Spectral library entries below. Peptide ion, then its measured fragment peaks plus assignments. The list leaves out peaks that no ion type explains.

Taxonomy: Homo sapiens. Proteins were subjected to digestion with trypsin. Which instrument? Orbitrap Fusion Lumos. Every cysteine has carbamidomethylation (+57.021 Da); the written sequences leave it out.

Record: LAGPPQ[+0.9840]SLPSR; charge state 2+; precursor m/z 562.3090
<pre>
    127.087 = 295 (internal GP-CO)
    155.082 = 252 (internal GP)
    157.134 = 167 (a2)
    175.120 = 90 (y1)
    185.129 = 163 (b2)
    226.119 = 45 (internal AGP)
    242.150 = 86 (b3)
    252.134 = 33 (internal GPP)
    359.205 = 201 (y3)
    393.214 = 163 (y7++)
    441.740 = 881 (y8++)
    470.249 = 97 (y9++)
    472.286 = 56 (y4)
    559.322 = 156 (y5)
    688.365 = 148 (y6)
    785.419 = 1000 (y7)
    882.469 = 108 (y8)
    939.495 = 349 (y9)
    1010.533 = 116 (y10)
</pre>
Posterior probability: 99%

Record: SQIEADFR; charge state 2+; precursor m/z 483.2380
<pre>
    120.082 = 104 (immonium F)
    175.119 = 164 (y1)
    215.139 = 200 (internal IE-CO)
    216.099 = 899 (b2)
    243.135 = 85 (internal IE)
    322.190 = 1000 (y2)
    329.185 = 72 (b3)
    430.715 = 88 (y7-H2O++)
    437.216 = 70 (y3)
    508.253 = 186 (y4)
    619.283 = 104 (y5-H2O)
    637.298 = 524 (y5)
    750.383 = 853 (y6)
    861.419 = 143 (y7-NH3)
</pre>
Posterior probability: 99%